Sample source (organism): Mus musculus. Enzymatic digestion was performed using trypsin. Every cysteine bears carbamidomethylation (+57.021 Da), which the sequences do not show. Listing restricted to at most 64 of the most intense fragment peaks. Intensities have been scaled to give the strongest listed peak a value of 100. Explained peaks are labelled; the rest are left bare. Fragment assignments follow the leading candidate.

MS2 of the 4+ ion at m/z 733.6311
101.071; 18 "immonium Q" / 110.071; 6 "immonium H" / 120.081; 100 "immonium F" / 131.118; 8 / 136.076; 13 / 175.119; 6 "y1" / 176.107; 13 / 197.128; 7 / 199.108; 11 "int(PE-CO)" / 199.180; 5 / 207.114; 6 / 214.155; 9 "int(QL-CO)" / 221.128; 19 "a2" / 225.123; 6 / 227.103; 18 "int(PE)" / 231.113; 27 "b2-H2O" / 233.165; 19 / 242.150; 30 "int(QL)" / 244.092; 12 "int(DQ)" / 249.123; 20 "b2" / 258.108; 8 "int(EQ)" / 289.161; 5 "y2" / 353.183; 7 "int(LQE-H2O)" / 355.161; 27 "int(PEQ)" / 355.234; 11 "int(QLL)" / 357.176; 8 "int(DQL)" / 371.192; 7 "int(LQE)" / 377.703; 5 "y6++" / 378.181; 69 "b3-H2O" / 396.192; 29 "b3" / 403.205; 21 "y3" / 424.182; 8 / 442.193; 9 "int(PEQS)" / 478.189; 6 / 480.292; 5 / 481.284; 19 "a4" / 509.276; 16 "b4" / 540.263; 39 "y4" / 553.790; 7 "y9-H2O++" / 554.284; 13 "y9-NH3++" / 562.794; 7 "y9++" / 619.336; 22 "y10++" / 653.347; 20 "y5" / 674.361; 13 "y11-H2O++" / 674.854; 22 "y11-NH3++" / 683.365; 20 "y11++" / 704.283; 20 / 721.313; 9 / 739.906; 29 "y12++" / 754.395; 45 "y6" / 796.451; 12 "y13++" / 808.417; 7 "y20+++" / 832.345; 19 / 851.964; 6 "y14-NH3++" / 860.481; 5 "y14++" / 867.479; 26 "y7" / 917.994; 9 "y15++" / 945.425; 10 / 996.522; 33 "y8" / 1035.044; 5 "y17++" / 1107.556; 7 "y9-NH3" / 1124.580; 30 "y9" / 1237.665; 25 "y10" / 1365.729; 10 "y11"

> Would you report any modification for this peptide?
No.

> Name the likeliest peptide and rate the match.
FTFIPEQSFDQLLQLQEITLHNNR
Conf.: almost certain, 99%

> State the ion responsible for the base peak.
m/z 120.081 = immonium F; the immonium ion of phenylalanine.